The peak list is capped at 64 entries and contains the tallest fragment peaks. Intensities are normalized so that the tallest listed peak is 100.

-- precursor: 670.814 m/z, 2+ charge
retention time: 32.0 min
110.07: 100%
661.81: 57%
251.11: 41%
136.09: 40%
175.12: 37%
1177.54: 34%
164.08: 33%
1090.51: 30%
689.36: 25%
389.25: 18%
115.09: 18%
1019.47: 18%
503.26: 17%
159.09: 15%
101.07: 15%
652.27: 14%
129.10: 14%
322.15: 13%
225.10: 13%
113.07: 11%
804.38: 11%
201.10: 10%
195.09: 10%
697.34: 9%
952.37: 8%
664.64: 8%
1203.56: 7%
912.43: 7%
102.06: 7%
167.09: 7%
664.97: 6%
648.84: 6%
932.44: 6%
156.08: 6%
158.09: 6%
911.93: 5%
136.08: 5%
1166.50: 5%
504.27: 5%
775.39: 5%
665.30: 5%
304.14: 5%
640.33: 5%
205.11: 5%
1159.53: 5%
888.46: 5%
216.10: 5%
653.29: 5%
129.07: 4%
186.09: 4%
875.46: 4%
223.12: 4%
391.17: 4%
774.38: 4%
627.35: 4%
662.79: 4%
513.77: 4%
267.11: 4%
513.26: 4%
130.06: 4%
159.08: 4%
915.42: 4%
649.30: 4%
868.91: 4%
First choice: (+26)-HSASQDGQDTIR 0.75 / anything else 0.25
Annotation:
110.07: 100% [imm. H]
661.81: 57% [parent-H2O²⁺]
251.11: 41% [b2]
136.09: 40% [a1]
175.12: 37% [y1]
1177.54: 34% [y11]
164.08: 33% [b1]
1090.51: 30% [y10]
689.36: 25% [y6]
389.25: 18% [y3]
115.09: 18% [none]
1019.47: 18% [y9]
503.26: 17% [none]
159.09: 15% [none]
101.07: 15% [imm. Q]
652.27: 14% [b6]
129.10: 14% [none]
322.15: 13% [b3]
225.10: 13% [none]
113.07: 11% [none]
804.38: 11% [y7]
201.10: 10% [none]
195.09: 10% [none]
697.34: 9% [none]
952.37: 8% [b9]
664.64: 8% [none]
1203.56: 7% [none]
912.43: 7% [none]
102.06: 7% [none]
167.09: 7% [none]
664.97: 6% [none]
648.84: 6% [none]
932.44: 6% [y8]
156.08: 6% [none]
158.09: 6% [y1-NH3]
911.93: 5% [none]
136.08: 5% [none]
1166.50: 5% [b11]
504.27: 5% [none]
775.39: 5% [none]
665.30: 5% [none]
304.14: 5% [b3-H2O]
640.33: 5% [none]
205.11: 5% [none]
1159.53: 5% [y11-H2O]
888.46: 5% [none]
216.10: 5% [internal SQ]
653.29: 5% [none]
129.07: 4% [none]
186.09: 4% [internal GQ]
875.46: 4% [none]
223.12: 4% [a2]
391.17: 4% [b4-H2O]
774.38: 4% [none]
627.35: 4% [none]
662.79: 4% [none]
513.77: 4% [none]
267.11: 4% [none]
513.26: 4% [none]
130.06: 4% [none]
159.08: 4% [internal SA]
915.42: 4% [none]
649.30: 4% [none]
868.91: 4% [none]

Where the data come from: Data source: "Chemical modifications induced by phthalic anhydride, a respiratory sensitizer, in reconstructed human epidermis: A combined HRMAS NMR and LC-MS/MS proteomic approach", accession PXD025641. Sample from Homo sapiens. Experimental condition: material: reconstructed human epidermis. Proteins were cut into peptides with trypsin. What were the spectra measured on? Q Exactive HF.